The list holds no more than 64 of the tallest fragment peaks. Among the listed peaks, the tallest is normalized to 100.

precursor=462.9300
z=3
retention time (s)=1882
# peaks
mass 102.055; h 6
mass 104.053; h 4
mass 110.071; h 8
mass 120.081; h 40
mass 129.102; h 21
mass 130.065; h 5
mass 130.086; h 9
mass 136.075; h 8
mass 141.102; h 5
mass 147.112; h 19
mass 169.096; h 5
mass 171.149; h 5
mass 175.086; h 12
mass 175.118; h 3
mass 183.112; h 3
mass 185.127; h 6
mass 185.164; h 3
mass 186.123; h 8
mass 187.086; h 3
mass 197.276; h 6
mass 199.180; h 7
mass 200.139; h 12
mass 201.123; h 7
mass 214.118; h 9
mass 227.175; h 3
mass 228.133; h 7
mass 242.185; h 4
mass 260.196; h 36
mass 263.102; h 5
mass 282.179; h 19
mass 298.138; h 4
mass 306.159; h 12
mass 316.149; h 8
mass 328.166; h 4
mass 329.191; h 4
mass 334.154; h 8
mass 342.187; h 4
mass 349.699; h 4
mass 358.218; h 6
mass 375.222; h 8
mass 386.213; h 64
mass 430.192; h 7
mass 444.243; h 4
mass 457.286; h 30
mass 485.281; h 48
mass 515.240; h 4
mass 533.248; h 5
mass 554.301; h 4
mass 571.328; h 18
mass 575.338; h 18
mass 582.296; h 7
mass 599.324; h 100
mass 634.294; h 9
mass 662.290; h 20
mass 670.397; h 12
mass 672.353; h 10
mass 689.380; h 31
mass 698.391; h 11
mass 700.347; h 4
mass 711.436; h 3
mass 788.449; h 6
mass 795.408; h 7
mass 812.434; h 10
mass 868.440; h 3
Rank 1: RATGVNVNISDLK
ID confidence: 90%
Competing matches: none close
Modifications: none
Precursor error: +4.0 ppm
Cleavages seen: 9 of 12
Protein match: Lysophospholipase D GDPD1 (GDPD1, Q8N9F7)
Protein's organism: Homo sapiens
Residues whose order the peaks leave open: R1-T3, I9-S10
Matched peaks: 129.102 is y1-H2O | 130.086 is y1-NH3 | 147.112 is y1 | 183.112 is int(IS-H2O) | 186.123 is int(VN-CO) | 200.139 is int(NI-CO) | 201.123 is int(IS) | 214.118 is int(VN) | 228.133 is int(NI) | 242.185 is y2-H2O | 260.196 is y2 | 298.138 is int(ISD-H2O) | 316.149 is int(ISD) | 329.191 is b3 | 349.699 is b7++ | 358.218 is a4 | 375.222 is y3 | 386.213 is b4 | 430.192 is int(NISD) | 444.243 is y4-H2O | 457.286 is a5 | 485.281 is b5 | 571.328 is a6 | 575.338 is y5 | 582.296 is b6-NH3 | 599.324 is b6 | 670.397 is a7 | 672.353 is y6-NH3 | 689.380 is y6 | 698.391 is b7 | 788.449 is y7 | 795.408 is b8-NH3 | 812.434 is b8

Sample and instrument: The sample was obtained from Homo sapiens. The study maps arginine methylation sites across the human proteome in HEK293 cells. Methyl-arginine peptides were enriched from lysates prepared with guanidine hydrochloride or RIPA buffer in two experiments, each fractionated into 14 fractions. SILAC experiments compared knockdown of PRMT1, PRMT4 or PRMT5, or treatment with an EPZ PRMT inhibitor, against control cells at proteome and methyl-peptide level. Recorded for this sample: strain: HEK293; material: cells; extract: total proteome; method: SILAC labelling; fraction: 12. The protease here was trypsin. Fragmentation = HCD.